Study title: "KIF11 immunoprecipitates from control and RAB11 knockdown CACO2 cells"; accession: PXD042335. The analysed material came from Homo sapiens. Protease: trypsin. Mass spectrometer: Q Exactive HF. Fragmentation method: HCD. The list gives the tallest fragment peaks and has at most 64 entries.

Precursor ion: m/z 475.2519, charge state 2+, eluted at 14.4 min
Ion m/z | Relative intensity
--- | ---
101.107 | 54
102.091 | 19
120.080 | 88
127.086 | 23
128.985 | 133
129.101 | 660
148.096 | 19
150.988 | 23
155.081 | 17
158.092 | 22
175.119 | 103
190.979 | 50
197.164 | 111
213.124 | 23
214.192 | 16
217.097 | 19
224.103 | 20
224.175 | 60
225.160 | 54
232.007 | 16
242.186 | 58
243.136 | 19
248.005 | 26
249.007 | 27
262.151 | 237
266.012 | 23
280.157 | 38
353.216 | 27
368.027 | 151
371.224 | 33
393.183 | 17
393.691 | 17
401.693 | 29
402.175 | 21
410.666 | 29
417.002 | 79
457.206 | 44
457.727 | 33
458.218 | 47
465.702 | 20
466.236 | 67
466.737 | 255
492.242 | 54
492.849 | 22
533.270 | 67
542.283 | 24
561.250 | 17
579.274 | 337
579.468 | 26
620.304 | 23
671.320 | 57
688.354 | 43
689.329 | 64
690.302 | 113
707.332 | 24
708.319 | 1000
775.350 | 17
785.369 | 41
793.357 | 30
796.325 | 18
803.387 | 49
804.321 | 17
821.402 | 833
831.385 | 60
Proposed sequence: KLESTESR, 99%
Molecular formula: C38H68N12O16; Theoretical neutral mass: 948.4876 Da; Share of listed intensity explained: 61%; Backbone bonds with an ion: 7 of 7; Protein match: Prelamin-A/C (LMNA, P02545); Protein positions: 420-427; Species: Homo sapiens; Stretches of unproven order: none
Matched peaks:
ion	m/z
y1+	175.119
y2+	262.151
y4+	492.242
y5+	579.274
y6+	708.319
y7+	821.402
b2+	242.186
b3+	371.224
b5++	280.157
b6+	688.354
y1-NH3+	158.092
y6-H2O+	690.302
y7-H2O+	803.387
b2-H2O+	224.175
b2-NH3+	225.160
b3-H2O+	353.216
b5-NH3+	542.283
b6-NH3+	671.320
a1+	101.107
a2+	214.192
precursor-NH3++	466.737
internal LE	243.136